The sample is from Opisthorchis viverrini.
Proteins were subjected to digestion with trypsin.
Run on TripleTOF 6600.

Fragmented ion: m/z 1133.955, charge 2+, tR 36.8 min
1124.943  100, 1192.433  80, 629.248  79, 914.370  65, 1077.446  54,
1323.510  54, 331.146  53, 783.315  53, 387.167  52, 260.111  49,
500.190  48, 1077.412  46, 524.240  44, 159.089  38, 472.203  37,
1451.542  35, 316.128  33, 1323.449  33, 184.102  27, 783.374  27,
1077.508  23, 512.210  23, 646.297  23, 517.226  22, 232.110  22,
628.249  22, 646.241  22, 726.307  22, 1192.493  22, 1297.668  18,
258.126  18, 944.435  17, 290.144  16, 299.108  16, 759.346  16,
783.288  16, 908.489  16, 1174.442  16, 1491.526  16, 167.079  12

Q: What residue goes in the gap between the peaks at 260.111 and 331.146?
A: The gap comes to 71.035. The residue that fits is alanine (A), residue mass 71.037.

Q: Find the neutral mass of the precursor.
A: 2265.895 Da [(m/z − 1.00728) × 2].

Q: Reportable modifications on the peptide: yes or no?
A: The answer is no.

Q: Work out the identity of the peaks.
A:
mz,ion
290.144,y2
524.240,y4
726.307,y6
783.315,y7
914.370,y8
1077.446,y9
1323.510,y11
1451.542,y12
260.111,b2
331.146,b3
517.226,b4
759.346,b6
944.435,b8
1174.442,y10-H2O
1491.526,y13-NH3
500.190,b4-NH3
628.249,b5-H2O
629.248,b5-NH3
232.110,a2
1124.943,parent-H2O^2
258.126,AW internal
316.128,WE internal
387.167,AWE internal

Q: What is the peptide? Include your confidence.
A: QMAWELGQMDYMGSDSFDR (99%)

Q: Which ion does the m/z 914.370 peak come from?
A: Peak m/z 914.370 -> y8: the last 8 residues (MGSDSFDR), charge 1+.

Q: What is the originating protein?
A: glycogenin glucosyltransferase (T265_08805, A0A074Z840), residues 290 to 308 (not unique: other genes encoding it, 1).